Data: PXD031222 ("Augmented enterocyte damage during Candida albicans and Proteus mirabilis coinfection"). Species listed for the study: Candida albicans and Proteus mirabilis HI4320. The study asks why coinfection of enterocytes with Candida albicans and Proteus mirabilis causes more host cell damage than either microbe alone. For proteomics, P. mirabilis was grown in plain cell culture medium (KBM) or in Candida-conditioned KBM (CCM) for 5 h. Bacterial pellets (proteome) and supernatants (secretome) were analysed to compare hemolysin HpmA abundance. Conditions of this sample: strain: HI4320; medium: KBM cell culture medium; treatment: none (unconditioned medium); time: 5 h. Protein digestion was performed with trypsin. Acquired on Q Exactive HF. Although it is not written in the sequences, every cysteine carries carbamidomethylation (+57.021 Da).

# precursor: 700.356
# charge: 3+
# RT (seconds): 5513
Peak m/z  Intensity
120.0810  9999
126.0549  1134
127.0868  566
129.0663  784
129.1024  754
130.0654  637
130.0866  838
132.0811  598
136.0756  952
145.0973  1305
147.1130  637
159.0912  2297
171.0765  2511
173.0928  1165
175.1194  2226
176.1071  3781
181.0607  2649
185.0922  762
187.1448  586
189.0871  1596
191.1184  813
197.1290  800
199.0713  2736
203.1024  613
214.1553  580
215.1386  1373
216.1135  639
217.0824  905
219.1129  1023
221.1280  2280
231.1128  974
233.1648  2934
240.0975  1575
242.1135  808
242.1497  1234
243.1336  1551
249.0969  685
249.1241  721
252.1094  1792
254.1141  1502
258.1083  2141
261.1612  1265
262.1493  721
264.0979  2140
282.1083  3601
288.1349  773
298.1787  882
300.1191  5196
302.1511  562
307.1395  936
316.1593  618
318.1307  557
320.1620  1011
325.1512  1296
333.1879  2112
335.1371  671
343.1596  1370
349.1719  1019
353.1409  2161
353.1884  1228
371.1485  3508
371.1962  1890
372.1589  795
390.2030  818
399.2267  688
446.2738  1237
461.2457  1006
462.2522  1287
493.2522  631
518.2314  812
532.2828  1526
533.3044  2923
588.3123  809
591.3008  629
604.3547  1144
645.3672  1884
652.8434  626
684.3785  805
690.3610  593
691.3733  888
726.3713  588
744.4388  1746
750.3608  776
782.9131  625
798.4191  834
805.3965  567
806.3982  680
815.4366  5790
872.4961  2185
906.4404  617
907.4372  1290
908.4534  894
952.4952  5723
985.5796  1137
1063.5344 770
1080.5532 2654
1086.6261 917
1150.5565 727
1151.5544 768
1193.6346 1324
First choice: ESTAFIEQLQHNPASIASR - 0.99
Modifications: none | Formula: C90H143N27O31 | Monoisotopic mass: 2098.0443 Da | Matched intensity: 37% | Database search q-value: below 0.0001 | Protein match: Transketolase (tktA, B4EUH6) | Precursor neutral mass: 2098.046 Da | Residues the ladder does not order: E1-S2, A4-Q8, N12-A14
Labelled peaks:
120.0810 immonium F
175.1194 y1
189.0871 a2
199.0713 b2-H2O
217.0824 b2
262.1493 y2
300.1191 b3-H2O
302.1511 int. TAF-H2O
316.1593 y3-NH3
318.1307 b3
320.1620 int. TAF
333.1879 y3
390.2030 int. FIE
446.2738 y4
493.2522 int. LQHN
518.2314 b5-H2O
533.3044 y5
588.3123 y11-H2O(2+)
652.8434 y12-NH3(2+)
684.3785 y7-NH3
798.4191 y8-NH3
815.4366 y8
952.4952 y9
1063.5344 y10-NH3
1080.5532 y10
1193.6346 y11
Another precursor seems to contribute: FTGWTDVELSDK, charge 2, m/z 699.33; its peaks: y1 147.1130, b2 249.1241, y3 349.1719, y4 462.2522, y5 591.3008, y7 805.3965, y8 906.4404